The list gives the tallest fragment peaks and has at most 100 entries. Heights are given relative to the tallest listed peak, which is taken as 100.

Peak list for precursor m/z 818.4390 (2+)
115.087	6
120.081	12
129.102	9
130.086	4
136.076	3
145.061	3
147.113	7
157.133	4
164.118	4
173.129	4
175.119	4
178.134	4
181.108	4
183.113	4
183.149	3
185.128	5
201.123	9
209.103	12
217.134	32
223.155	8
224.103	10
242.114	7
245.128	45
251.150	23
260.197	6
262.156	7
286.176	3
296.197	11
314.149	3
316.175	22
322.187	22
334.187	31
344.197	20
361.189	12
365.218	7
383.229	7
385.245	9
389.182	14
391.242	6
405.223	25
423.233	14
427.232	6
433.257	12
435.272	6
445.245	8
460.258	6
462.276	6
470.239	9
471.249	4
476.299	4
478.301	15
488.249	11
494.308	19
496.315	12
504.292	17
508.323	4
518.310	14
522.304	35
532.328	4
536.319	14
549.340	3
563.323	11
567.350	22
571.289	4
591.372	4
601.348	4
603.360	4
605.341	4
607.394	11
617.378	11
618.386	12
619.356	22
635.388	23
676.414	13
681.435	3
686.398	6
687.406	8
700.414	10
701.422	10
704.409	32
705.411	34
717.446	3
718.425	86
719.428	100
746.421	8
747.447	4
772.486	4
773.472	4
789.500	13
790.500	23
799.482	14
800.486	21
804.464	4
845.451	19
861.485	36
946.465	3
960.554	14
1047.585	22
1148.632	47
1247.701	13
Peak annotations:
imm F	120.08
y1-H2O	129.10
y1-NH3	130.09
b2	145.06
y1	147.11
b3-H2O	224.10
b3	242.11
y2	260.20
internal ITA	286.18
internal PFV	344.20
a4	361.19
b4	389.18
y3	391.24
y4-NH3	445.25
a5	460.26
y4	462.28
b5-H2O	470.24
b5	488.25
y5	563.32
b6-H2O	571.29
y14++	746.42
y7	804.46
y8	861.49
y9	960.55
y10	1047.59
y11	1148.63
y12	1247.70
Possible identities:
- GSPFVTSVGQITAMLK | 99%
PTMs: none; Calculated monoisotopic mass: 1634.8702 Da; Mass error: -4.1 ppm; Matched intensity: 23%; Cleavages seen: 13 of 15

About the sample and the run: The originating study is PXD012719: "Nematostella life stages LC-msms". Organism(s): Nematostella vectensis. Peptides were generated by digestion with trypsin. MS/MS on Q Exactive, fragmentation by HCD.